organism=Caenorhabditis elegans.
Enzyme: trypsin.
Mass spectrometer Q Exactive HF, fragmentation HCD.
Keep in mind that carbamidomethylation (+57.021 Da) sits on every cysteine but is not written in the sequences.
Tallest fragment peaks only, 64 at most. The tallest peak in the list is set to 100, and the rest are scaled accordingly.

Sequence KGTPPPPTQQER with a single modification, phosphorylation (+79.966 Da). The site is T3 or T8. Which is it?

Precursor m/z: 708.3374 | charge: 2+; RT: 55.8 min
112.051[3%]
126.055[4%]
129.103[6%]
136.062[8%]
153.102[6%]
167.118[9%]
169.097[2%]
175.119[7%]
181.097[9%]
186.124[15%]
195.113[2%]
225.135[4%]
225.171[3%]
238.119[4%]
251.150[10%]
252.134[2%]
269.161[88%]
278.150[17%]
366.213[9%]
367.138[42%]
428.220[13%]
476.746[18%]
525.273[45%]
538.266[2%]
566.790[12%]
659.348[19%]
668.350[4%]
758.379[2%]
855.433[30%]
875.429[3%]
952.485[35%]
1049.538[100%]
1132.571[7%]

Take b3 at 367.138, y9++ at 525.273 and y9 at 1049.538: this evidence fits T3 and not T8. So it is T3: KGT[Phospho]PPPPTQQER.

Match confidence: confident, 99%
Fragment assignments:
- 167.118: int. PP-CO
- 169.097: b2-NH3
- 175.119: y1
- 186.124: b2
- 195.113: int. PP
- 269.161: b3-H3PO4
- 366.213: b4-H3PO4
- 367.138: b3
- 428.220: y7++
- 476.746: y8++
- 525.273: y9++
- 566.790: y10-H3PO4++
- 659.348: prec-H3PO4++
- 758.379: y6
- 855.433: y7
- 952.485: y8
- 1049.538: y9
- 1132.571: y10-H3PO4